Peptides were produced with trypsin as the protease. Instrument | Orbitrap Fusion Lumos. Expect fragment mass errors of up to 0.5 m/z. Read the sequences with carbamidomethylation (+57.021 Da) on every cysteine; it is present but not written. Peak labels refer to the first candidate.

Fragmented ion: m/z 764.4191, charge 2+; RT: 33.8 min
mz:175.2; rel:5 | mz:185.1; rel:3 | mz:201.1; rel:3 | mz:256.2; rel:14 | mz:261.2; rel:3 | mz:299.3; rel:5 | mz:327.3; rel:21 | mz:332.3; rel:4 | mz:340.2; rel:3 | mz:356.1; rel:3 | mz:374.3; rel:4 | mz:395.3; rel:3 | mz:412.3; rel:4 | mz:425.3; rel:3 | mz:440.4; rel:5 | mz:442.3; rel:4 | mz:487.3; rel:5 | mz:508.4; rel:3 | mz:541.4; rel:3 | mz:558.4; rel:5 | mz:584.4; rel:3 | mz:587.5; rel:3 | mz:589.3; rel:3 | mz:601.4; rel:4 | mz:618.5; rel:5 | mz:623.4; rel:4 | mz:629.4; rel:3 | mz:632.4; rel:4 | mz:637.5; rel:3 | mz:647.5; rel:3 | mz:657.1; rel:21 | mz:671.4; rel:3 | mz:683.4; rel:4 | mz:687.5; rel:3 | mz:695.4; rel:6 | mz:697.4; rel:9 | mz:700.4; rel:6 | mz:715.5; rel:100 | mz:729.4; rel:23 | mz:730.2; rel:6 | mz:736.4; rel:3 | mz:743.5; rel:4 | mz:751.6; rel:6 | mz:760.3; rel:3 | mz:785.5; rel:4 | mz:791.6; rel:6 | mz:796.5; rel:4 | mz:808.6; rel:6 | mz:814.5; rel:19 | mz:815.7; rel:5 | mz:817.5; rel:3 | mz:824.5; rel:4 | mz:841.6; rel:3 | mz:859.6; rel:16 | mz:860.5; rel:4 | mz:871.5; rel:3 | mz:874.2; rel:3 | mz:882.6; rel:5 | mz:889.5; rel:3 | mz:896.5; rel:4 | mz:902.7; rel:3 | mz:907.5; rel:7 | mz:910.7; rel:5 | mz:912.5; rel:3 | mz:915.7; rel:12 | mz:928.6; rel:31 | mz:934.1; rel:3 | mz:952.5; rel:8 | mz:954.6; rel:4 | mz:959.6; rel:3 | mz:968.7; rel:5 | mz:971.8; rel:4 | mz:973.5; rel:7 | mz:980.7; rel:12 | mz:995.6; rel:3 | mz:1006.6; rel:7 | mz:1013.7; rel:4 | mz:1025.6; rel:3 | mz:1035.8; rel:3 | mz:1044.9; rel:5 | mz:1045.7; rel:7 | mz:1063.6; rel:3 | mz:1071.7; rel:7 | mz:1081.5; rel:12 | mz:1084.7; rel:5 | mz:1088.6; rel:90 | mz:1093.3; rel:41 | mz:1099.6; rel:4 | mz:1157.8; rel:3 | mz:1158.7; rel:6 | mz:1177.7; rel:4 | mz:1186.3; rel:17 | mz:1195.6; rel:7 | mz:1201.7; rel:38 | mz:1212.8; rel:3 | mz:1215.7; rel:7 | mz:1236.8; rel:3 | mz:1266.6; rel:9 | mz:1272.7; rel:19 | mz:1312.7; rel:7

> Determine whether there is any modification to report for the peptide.
None.

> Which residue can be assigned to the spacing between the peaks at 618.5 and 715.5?
The gap is 97.0, which matches proline (P), residue mass 97.1.

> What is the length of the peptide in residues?
Its length is 15 residues.

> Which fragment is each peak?
y1 +R 175.2 | y6 618.5 | y7 +P 715.5 | y8 +V 814.5 | y9 +N 928.6 | y10 +C 1088.6 | y11 +I 1201.7 | y12 +A 1272.7 | y14^2 +AL 729.4 | b3 +AAL 256.2 | b4 +A 327.3 | b5 +I 440.4 | b7-NH3 697.4 | a4 299.3 | a5 412.3 | y8 M+1 815.7

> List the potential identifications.
- AALAICNVPGSSLVR, 0.99

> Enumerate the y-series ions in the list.
y1, y6, y7, y8, y9, y10, y11, y12 and y14.

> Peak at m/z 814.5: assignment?
The ion observed at m/z 814.5 is y8. It represents the last 8 residues (VPGSSLVR), charge 1+.